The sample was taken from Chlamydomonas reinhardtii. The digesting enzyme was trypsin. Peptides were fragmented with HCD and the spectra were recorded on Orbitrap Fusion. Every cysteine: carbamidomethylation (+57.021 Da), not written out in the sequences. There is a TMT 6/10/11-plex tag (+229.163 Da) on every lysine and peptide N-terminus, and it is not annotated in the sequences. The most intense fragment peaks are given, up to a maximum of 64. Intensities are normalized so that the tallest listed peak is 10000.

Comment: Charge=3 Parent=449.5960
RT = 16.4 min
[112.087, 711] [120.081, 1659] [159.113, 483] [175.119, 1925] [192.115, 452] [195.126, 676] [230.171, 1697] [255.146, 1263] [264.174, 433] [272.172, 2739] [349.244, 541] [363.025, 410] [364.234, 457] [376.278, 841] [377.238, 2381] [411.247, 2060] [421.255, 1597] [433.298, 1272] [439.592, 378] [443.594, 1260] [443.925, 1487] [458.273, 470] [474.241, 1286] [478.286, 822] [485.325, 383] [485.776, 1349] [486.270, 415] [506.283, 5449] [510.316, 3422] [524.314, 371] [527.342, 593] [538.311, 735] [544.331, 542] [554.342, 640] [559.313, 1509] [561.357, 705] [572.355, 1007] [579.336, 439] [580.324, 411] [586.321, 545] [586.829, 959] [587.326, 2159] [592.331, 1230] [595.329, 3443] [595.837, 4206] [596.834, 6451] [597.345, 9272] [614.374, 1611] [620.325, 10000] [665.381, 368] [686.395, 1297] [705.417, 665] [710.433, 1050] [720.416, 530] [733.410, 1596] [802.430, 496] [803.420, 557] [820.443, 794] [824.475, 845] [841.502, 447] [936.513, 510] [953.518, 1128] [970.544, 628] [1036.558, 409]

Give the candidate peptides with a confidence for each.
#1 FENLSVRPR [99%]

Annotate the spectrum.
175.119 -> y1+; 272.172 -> y2+; 527.342 -> y4+; 264.174 -> y4++; 614.374 -> y5+; 364.234 -> y6++; 841.502 -> y7+; 421.255 -> y7++; 970.544 -> y8+; 485.776 -> y8++; 377.238 -> b1+; 506.283 -> b2+; 620.325 -> b3+; 733.410 -> b4+; 820.443 -> b5+; 538.311 -> b7++; 255.146 -> y2-NH3+; 411.247 -> y3-NH3+; 510.316 -> y4-NH3+; 597.345 -> y5-NH3+; 710.433 -> y6-NH3+; 824.475 -> y7-NH3+; 953.518 -> y8-NH3+; 802.430 -> b5-H2O+; 803.420 -> b5-NH3+; 349.244 -> a1+; 478.286 -> a2+; 592.331 -> a3+; 705.417 -> a4+; 443.594 -> p-H2O+++; 443.925 -> p-NH3+++; 112.087 -> imm. R-NH3; 120.081 -> imm. F; 230.171 -> tag ion

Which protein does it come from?
Uncharacterized protein (CHLRE_10g456600v5, A0A2K3DBL0), residues 402 to 410.

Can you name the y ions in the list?
y1, y2, y4, y5, y6, y7 and y8.

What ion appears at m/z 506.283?
m/z 506.283 corresponds to b2+, i.e. the first 2 residues (FE), charge 1+.

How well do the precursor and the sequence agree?
Theory gives m/z 449.5963; the error is then -0.6 ppm.